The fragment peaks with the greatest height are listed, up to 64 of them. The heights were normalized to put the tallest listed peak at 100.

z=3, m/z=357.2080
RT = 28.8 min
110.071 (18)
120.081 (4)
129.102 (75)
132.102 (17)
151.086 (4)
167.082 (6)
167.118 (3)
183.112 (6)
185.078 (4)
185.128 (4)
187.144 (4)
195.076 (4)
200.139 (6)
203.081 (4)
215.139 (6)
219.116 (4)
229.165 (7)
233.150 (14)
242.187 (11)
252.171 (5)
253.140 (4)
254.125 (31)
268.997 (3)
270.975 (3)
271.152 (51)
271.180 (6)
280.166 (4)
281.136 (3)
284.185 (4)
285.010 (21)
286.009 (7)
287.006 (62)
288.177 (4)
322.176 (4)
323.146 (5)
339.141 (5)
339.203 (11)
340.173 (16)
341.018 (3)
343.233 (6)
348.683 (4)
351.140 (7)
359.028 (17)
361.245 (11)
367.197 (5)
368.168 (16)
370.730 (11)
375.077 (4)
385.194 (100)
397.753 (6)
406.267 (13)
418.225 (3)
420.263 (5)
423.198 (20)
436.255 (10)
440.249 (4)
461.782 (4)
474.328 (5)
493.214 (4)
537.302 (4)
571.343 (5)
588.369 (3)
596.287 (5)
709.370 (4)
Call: NRNPNLKTL [99%]
Formula: C45H80N16O14 | Intensity explained: 38% | Bonds covered: 7 of 8 | Source protein: Chitinase-3-like protein 1 (CHI3L1, P36222) | Species: Homo sapiens | Observed mass: 1068.602 Da
Assigned peaks: 132.102: y1, 215.139: y2-18, 233.150: y2, 253.140: b2-18, 254.125: b2-17, 271.152: b2, 343.233: y3-18, 361.245: y3, 368.168: b3-17, 385.194: b3, 474.328: y4, 571.343: y5-17, 588.369: y5, 596.287: b5, 709.370: b6

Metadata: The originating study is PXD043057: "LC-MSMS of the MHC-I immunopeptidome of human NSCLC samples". Organism(s): Homo sapiens. The sample: material: lung tumor tissue; clinical group: non-small cell lung carcinoma; extract: MHC class I immunoprecipitation (W6/32), eluted peptides. These peptides were analyzed without prior protease digestion. Instrument of acquisition: orbitrap.